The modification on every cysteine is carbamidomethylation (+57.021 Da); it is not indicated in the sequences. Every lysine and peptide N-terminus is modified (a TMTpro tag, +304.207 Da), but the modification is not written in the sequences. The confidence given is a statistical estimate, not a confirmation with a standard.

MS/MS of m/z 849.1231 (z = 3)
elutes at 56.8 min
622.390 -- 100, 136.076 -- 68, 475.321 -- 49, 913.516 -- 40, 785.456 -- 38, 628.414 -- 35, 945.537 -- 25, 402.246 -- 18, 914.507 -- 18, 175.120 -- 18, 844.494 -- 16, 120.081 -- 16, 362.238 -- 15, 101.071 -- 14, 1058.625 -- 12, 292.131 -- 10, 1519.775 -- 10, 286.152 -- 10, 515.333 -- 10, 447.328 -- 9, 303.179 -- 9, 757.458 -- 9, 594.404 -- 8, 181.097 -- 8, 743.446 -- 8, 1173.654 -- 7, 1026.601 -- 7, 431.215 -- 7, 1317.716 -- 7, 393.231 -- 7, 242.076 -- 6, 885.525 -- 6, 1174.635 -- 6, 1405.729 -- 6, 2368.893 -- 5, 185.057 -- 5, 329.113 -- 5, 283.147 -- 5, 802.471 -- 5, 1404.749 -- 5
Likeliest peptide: GIFYQIDSGSDLTTDLIVQR (firm)
PTMs: only the fixed ones
Chemical formula: C107[13C]7H182N26[15N]2O37
Theoretical neutral mass: 2544.3396 Da
Mass error: +3.1 ppm
Bond coverage: 18 of 19
Order taken from the database: G9-S10
Marked peaks: 622.39 (b(3)), 136.08 (imm Y), 475.32 (b(2)), 913.52 (b(5)), 785.46 (b(4)), 628.41 (y(5)), 945.54 (y(8)), 402.25 (y(3)), 175.12 (y(1)), 844.49 (y(7)), 120.08 (imm F), 362.24 (b(1)), 101.07 (imm Q), 1058.63 (y(9)), 292.13 (internal-YQ), 1519.78 (y(14)), 286.15 (y(2)-NH3), 515.33 (y(4)), 447.33 (a(2)), 303.18 (y(2)), 757.46 (a(4)), 743.45 (y(6)), 1173.65 (y(10)), 1026.60 (b(6)), 431.22 (internal-DLTT), 1317.72 (y(12)), 885.53 (a(5)), 1404.75 (y(13))

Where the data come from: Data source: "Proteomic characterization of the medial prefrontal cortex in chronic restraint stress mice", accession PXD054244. Material from Mus musculus was analysed. The sample: material: medial prefrontal cortex. The protease used was trypsin. The data come from Orbitrap Fusion Lumos.